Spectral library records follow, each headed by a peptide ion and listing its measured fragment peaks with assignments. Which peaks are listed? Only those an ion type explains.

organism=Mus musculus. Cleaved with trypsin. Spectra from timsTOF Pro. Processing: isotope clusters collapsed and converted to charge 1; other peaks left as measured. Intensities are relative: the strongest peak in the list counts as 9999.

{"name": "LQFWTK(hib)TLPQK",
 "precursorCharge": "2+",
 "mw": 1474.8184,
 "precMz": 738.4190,
 "ions": {"242.15": [1339, "b2"], "354.21": [196, "y3-H2O"], "372.22": [3042, "y3"], "389.22": [2085, "b3"], "485.31": [762, "y4"], "568.34": [215, "y5-H2O"], "575.30": [488, "b4"], "586.36": [2150, "y5"], "676.34": [772, "b5"], "782.48": [169, "y6-H2O"], "800.49": [2073, "y6"], "873.44": [189, "b6-NH3"], "883.52": [399, "y7-H2O"], "890.48": [438, "b6"], "891.47": [482, "b6 iso1"], "901.54": [5356, "y7"], "973.52": [440, "b7-H2O"], "974.50": [412, "b7-NH3"], "991.52": [945, "b7"], "1087.62": [5407, "y8"], "1104.61": [631, "b8"], "1201.66": [165, "b9"], "1217.67": [1331, "y9-NH3"], "1234.69": [9999, "y9"], "1362.74": [2189, "y10"]}}
Match confidence: 90%

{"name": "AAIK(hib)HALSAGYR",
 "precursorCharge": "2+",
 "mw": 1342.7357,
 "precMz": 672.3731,
 "ions": {"470.29": [107, "b4"], "553.27": [102, "y5"], "607.35": [113, "b5"], "666.36": [199, "y6"], "678.39": [152, "b6"], "737.39": [398, "y7"], "874.45": [512, "y8"], "1088.58": [339, "y9"], "1201.66": [292, "y10"], "1343.74": [9999, "precursor"]}}
Match confidence: 90%